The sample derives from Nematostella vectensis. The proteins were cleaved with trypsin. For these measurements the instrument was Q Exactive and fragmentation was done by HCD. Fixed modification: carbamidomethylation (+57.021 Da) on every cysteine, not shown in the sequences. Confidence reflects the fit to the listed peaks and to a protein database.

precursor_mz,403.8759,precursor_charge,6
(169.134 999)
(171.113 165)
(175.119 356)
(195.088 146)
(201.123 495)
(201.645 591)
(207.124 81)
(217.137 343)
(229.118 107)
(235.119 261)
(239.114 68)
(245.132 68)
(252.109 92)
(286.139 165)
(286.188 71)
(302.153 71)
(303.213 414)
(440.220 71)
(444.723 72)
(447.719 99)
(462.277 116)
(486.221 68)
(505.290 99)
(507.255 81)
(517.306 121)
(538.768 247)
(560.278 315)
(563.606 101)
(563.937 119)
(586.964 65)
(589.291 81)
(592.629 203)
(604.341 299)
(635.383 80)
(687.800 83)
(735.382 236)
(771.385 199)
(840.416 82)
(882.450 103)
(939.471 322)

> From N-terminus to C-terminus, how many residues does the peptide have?
It contains 22 residues.

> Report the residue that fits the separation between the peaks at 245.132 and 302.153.
The step is 57.021; glycine (G) has residue mass 57.021 and matches it.

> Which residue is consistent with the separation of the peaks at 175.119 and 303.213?
Gap: 128.094 | Match: lysine (K) | Residue mass: 128.095

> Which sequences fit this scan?
- LMGLDLPHGGHLTHGFMSDVKR 99%

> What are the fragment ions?
internal GL at 171.113, y1 at 175.119, internal HG at 195.088, internal LD-CO at 201.123, y3++ at 201.645, internal PH-CO at 207.124, a2 at 217.137, internal LD at 229.118, internal PH at 235.119, internal TH at 239.114, b2 at 245.132, internal HGG at 252.109, internal GLD at 286.139, y2-NH3 at 286.188, b3 at 302.153, y2 at 303.213, internal PHGGH at 486.221, y4 at 517.306, y9++ at 538.768, y15+++ at 560.278, y10++ at 589.291, y16+++ at 592.629, y5 at 604.341, y6 at 735.382, y14++ at 771.385, y7 at 882.450, y8 at 939.471

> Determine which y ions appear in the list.
y1, y2, y3, y4, y5, y6, y7, y8, y9, y10, y14, y15 and y16.